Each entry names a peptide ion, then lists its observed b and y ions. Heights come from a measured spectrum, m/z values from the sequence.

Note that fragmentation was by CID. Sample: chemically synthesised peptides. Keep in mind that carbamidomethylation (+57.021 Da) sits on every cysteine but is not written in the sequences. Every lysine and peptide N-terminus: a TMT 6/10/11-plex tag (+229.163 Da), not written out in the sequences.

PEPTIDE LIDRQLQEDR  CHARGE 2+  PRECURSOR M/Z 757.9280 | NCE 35
290.146(17.40) (y2)
343.254(8.70) (b1)
456.338(4.35) (b2)
472.749(21.74) (y7++)
530.263(4.35) (y8++)
548.837(4.35) (b7++)
571.365(100.00) (b3)
613.359(8.70) (b8++)
670.872(86.96) (b9++)
727.466(91.31) (b4)
788.390(8.70) (y6)
855.525(4.35) (b5)
944.491(17.40) (y7)
968.609(4.35) (b6)
1096.668(4.35) (b7)
1225.710(30.44) (b8)
1340.737(78.27) (b9)

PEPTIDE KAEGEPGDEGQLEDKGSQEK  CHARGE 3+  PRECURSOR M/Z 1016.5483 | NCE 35
376.276(13.00) (y1)
394.258(4.00) (b3++)
487.290(7.00) (b5++)
505.318(5.00) (y2)
535.816(2.00) (b6++)
567.848(96.00) (y6++)
587.428(17.00) (b1)
621.840(18.01) (b8++)
625.361(15.00) (y7++)
633.377(6.00) (y3)
658.465(10.00) (b2)
686.361(3.00) (b9++)
689.883(7.00) (y8++)
714.872(4.00) (b10++)
720.409(5.00) (y4)
746.425(13.00) (y9++)
777.430(17.00) (y5)
778.901(14.00) (b11++)
787.508(24.00) (b3)
810.454(2.00) (y10++)
835.443(4.00) (b12++)
838.965(21.00) (y11++)
844.529(9.00) (b4)
899.965(6.00) (b13++)
903.486(100.00) (y12++)
957.478(15.00) (b14++)
960.999(6.00) (y13++)
973.572(68.02) (b5)
989.510(6.00) (y14++)
1038.036(77.98) (y15++)
1070.625(1.00) (b6)
1102.558(2.00) (y16++)
1127.646(6.00) (b7)
1131.068(27.00) (y17++)
1134.688(20.00) (y6)
1136.107(9.00) (b15++)
1164.618(7.00) (b16++)
1195.590(8.00) (y18++)
1208.134(6.00) (b17++)
1231.108(21.00) (y19++)
1242.673(62.01) (b8)
1249.715(11.00) (y7)
1272.163(8.00) (b18++)
1336.685(18.01) (b19++)
1371.716(12.00) (b9)
1378.758(7.00) (y8)
1428.737(7.00) (b10)
1491.842(4.00) (y9)
1556.796(3.00) (b11)
1669.880(1.00) (b12)
1676.922(2.00) (y11)
1798.922(5.00) (b13)
1805.964(3.00) (y12)
1913.949(28.00) (b14)
1920.991(2.00) (y13)

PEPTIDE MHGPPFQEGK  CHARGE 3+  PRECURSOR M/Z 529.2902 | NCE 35
217.152(2.15) (y2++)
249.638(4.30) (b2++)
278.149(9.68) (b3++)
326.676(32.25) (b4++)
345.703(2.15) (y4++)
361.211(17.20) (b1)
375.202(7.53) (b5++)
376.276(20.43) (y1)
419.237(2.15) (y5++)
433.297(75.29) (y2)
448.736(29.03) (b6++)
467.763(7.53) (y6++)
498.270(60.21) (b2)
512.765(100.00) (b7++)
516.290(61.28) (y7++)
544.801(23.66) (y8++)
555.291(54.83) (b3)
562.340(73.10) (y3)
577.287(72.02) (b8++)
605.797(8.60) (b9++)
613.330(7.53) (y9++)
652.344(9.68) (b4)
690.398(35.47) (y4)
837.467(10.75) (y5)
896.465(12.90) (b6)
934.520(13.98) (y6)

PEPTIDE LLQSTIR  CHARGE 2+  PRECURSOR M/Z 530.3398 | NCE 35
175.119(47.00) (y1)
238.645(1.00) (y4++)
288.203(12.00) (y2)
343.254(60.99) (b1)
359.216(2.00) (y6++)
389.251(6.00) (y3)
456.338(47.00) (b2)
476.283(18.99) (y4)
584.397(42.99) (b3)
604.341(31.01) (y5)
671.429(27.00) (b4)
717.425(100.00) (y6)
772.477(89.01) (b5)
885.561(66.99) (b6)

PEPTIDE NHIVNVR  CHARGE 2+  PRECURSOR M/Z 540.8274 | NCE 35
175.119(26.00) (y1)
244.153(14.00) (y4++)
274.187(12.00) (y2)
344.213(42.99) (b1)
347.216(18.01) (b4++)
369.224(8.00) (y6++)
388.230(12.00) (y3)
404.237(100.00) (b5++)
453.772(47.00) (b6++)
481.272(68.02) (b2)
487.299(39.99) (y4)
594.356(56.01) (b3)
600.383(32.01) (y5)
693.424(50.98) (b4)
737.442(66.99) (y6)
807.467(42.99) (b5)
906.536(42.99) (b6)

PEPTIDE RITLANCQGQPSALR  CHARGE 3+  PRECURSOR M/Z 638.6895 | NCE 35
272.166(4.00) (y5++)
288.203(2.00) (y2)
300.705(2.00) (b3++)
357.247(2.00) (b4++)
359.240(3.00) (y3)
386.271(2.00) (b1)
392.766(5.00) (b5++)
446.272(6.00) (y4)
449.787(14.00) (b6++)
499.355(2.00) (b2)
508.751(2.00) (y9++)
529.803(18.01) (b7++)
543.325(83.98) (y5)
565.772(2.00) (y10++)
593.832(27.00) (b8++)
600.403(4.00) (b3)
601.291(5.00) (y11++)
622.343(100.00) (b9++)
657.833(1.00) (y12++)
671.383(9.00) (y6)
686.372(52.00) (b10++)
708.357(3.00) (y13++)
713.487(5.00) (b4)
728.405(47.00) (y7)
734.898(1.00) (b11++)
764.899(2.00) (y14++)
778.414(7.00) (b12++)
784.524(8.00) (b5)
813.933(18.01) (b13++)
856.464(18.01) (y8)
870.475(21.00) (b14++)
898.567(8.00) (b6)
1016.494(6.00) (y9)
1058.598(2.00) (b7)
1130.537(3.00) (y10)
1186.656(2.00) (b8)
1201.574(2.00) (y11)
1243.678(2.00) (b9)
1371.736(3.00) (b10)

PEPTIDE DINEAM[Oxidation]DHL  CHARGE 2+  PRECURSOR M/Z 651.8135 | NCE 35
269.161(24.00) (y2)
301.634(2.00) (y5++)
345.197(13.00) (b1)
366.155(6.00) (y6++)
384.188(10.00) (y3)
423.177(2.00) (y7++)
458.281(9.00) (b2)
479.719(4.00) (y8++)
531.223(16.00) (y4)
572.324(100.00) (b3)
586.266(62.99) (b8++)
602.260(25.00) (y5)
701.367(40.99) (b4)
731.303(4.00) (y6)
772.404(37.01) (b5)
845.346(6.00) (y7)
919.439(31.01) (b6)
958.430(6.00) (y8)
1034.466(60.01) (b7)

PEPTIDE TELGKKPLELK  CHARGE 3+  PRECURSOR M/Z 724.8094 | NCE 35
331.218(4.00) (b1)
376.276(10.00) (y1)
460.260(12.00) (b2)
489.360(20.00) (y2)
494.316(3.00) (b5++)
573.345(7.00) (b3)
593.402(8.00) (y6++)
618.402(9.00) (y3)
630.366(2.00) (b4)
672.945(100.00) (b6++)
731.486(3.00) (y4)
772.031(3.00) (y7++)
778.013(17.00) (b8++)
800.542(23.00) (y8++)
828.539(45.00) (y5)
842.534(39.99) (b9++)
857.084(33.01) (y9++)
899.076(13.00) (b10++)
921.605(10.00) (y10++)
987.624(7.00) (b5)
1185.797(4.00) (y6)
1344.882(2.00) (b6)

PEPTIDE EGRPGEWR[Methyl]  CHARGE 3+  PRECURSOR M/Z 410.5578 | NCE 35
189.135(14.00) (y1)
286.671(81.01) (b3++)
329.669(38.99) (y5++)
335.198(2.00) (b4++)
359.213(33.01) (b1)
363.708(12.00) (b5++)
375.214(100.00) (y2)
416.234(13.00) (b2)
428.230(89.99) (b6++)
436.230(77.00) (y7++)
504.257(11.00) (y3)
521.269(34.01) (b7++)
561.278(16.00) (y4)
572.335(2.00) (b3)
658.331(52.98) (y5)

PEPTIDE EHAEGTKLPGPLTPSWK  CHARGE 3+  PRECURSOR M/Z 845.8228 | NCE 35
359.213(8.22) (b1)
376.276(19.18) (y1)
377.190(4.11) (b5++)
427.714(1.37) (b6++)
496.272(8.22) (b2)
529.316(4.11) (y7++)
557.827(2.74) (y8++)
562.355(6.85) (y2)
567.309(6.85) (b3)
606.353(31.52) (y9++)
649.387(31.52) (y3)
662.895(100.00) (y10++)
696.351(12.33) (b4)
711.411(8.22) (b9++)
739.922(21.92) (b10++)
746.440(47.95) (y4)
753.373(5.48) (b5)
788.448(10.96) (b11++)
847.488(2.74) (y5)
854.421(2.74) (b6)
892.048(4.11) (y12++)
895.514(17.81) (b13++)
920.558(19.18) (y13++)
944.041(1.37) (b14++)
960.572(6.85) (y6)
985.080(6.85) (y14++)
987.557(4.11) (b15++)
1020.598(6.85) (y15++)
1057.624(15.06) (y7)
1080.596(2.74) (b16++)
1089.128(20.54) (y16++)
1114.646(5.48) (y8)
1211.678(47.95) (b7)
1324.763(15.06) (b8)
1478.837(1.37) (b10)

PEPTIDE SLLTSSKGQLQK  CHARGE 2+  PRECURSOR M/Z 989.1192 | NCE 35
317.202(14.00) (b1)
376.276(54.00) (y1)
430.286(32.01) (b2)
504.334(39.99) (y2)
543.370(41.99) (b3)
580.382(34.01) (y6++)
588.374(2.00) (b7++)
616.884(6.00) (b8++)
617.418(37.99) (y3)
623.898(14.00) (y7++)
644.418(24.00) (b4)
667.414(16.00) (y8++)
680.914(21.00) (b9++)
717.938(26.00) (y9++)
731.450(18.01) (b5)
737.456(29.00) (b10++)
745.477(21.00) (y4)
774.480(18.01) (y10++)
801.485(100.00) (b11++)
802.498(79.98) (y5)
818.482(50.98) (b6)
831.022(31.01) (y11++)
1159.756(58.98) (y6)
1175.740(29.00) (b7)
1232.761(23.00) (b8)
1246.788(37.99) (y7)
1333.820(58.01) (y8)
1360.820(32.01) (b9)
1434.868(62.01) (y9)
1473.904(39.99) (b10)
1547.952(23.00) (y10)
1601.963(66.02) (b11)
1661.036(6.00) (y11)

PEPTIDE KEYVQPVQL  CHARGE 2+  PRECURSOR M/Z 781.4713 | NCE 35
260.160(4.00) (y2)
359.229(3.00) (y3)
456.282(18.01) (y4)
489.805(7.00) (b4++)
553.834(50.00) (b5++)
584.340(4.00) (y5)
587.428(4.00) (b1)
602.361(18.01) (b6++)
651.895(77.98) (b7++)
715.924(100.00) (b8++)
716.471(21.00) (b2)
879.534(6.00) (b3)
978.602(23.00) (b4)
1106.661(81.01) (b5)
1302.782(15.00) (b7)

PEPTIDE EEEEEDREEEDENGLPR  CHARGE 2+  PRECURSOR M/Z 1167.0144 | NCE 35
359.213(3.00) (b1)
442.277(8.00) (y4)
488.255(7.00) (b2)
556.320(20.00) (y5)
617.298(7.00) (b3)
672.313(4.00) (y11++)
685.363(66.99) (y6)
702.802(2.00) (b9++)
729.826(4.00) (y12++)
746.341(12.00) (b4)
767.323(1.00) (b10++)
794.348(3.00) (y13++)
800.390(17.00) (y7)
824.837(8.00) (b11++)
858.869(3.00) (y14++)
875.383(12.00) (b5)
889.358(2.00) (b12++)
923.390(10.00) (y15++)
929.432(13.00) (y8)
946.379(2.00) (b13++)
974.890(9.00) (b14++)
987.912(23.00) (y16++)
990.410(79.98) (b6)
1031.432(6.00) (b15++)
1058.475(15.00) (y9)
1079.958(11.00) (b16++)
1146.511(8.00) (b7)
1187.517(9.00) (y10)
1275.554(9.00) (b8)
1343.619(36.01) (y11)
1404.596(16.00) (b9)
1458.646(8.00) (y12)
1533.639(23.00) (b10)
1587.688(5.00) (y13)
1648.666(100.00) (b11)
1716.731(4.00) (y14)
1777.708(18.01) (b12)
1845.773(3.00) (y15)
1891.751(3.00) (b13)
1948.773(3.00) (b14)
1974.816(1.00) (y16)

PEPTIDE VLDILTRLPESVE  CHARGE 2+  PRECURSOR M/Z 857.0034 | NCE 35
329.239(10.00) (b1)
415.224(2.00) (y7++)
442.323(9.00) (b2)
463.203(2.00) (y4)
520.837(7.00) (b7++)
557.350(56.01) (b3)
560.256(8.00) (y5)
577.379(5.00) (b8++)
578.832(3.00) (y10++)
625.905(3.00) (b9++)
636.346(16.00) (y11++)
670.434(17.00) (b4)
673.340(5.00) (y6)
690.427(40.99) (b10++)
692.888(4.00) (y12++)
733.943(30.00) (b11++)
783.518(100.00) (b5)
829.441(21.00) (y7)
884.565(6.00) (b6)
930.489(11.00) (y8)
1040.667(8.00) (b7)
1043.573(11.00) (y9)
1153.751(10.00) (b8)
1156.657(50.00) (y10)
1271.684(10.00) (y11)
1379.846(2.00) (b10)
1384.768(14.00) (y12)
1466.878(2.00) (b11)